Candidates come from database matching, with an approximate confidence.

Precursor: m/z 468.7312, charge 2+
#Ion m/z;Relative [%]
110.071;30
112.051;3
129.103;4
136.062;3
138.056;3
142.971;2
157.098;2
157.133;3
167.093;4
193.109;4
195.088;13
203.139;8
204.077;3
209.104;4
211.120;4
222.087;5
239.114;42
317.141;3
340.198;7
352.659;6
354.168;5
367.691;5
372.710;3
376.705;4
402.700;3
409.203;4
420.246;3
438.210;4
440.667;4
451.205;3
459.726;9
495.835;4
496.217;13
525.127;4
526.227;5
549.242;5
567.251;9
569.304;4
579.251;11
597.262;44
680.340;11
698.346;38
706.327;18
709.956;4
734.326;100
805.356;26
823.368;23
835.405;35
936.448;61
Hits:
* THESAAHAI, 99%
Formula: C39H61N13O14
Theoretical neutral mass: 935.4461 Da
Precursor error: +1.9 ppm
Cleavages seen: 7 of 8
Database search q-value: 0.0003
From protein: Nucleolysin TIAR (TIAL1, Q01085)
Species: Homo sapiens
Neutral mass: 935.448 Da
Interpreted peaks: y2 at 203.139; y3 at 340.198; y6 at 569.304; y7 at 698.346; y8 at 835.405; b2 at 239.114; b5 at 526.227; b6 at 597.262; b7 at 734.326; b8 at 805.356; y7-H2O at 680.340; y8-H2O++ at 409.203; b6-H2O at 579.251; a2 at 211.120; a7 at 706.327; precursor-H2O++ at 459.726; precursor at 936.448; internal AH at 209.104; immonium H at 110.071

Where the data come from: The sample was prepared from Homo sapiens. Sample details: material: primary tumor tissue (colon); clinical group: colorectal adenocarcinoma; extract: HLA class I peptides (W6/32 immunoprecipitation). Protease digestion: not performed. Spectra were acquired on Orbitrap Ascend.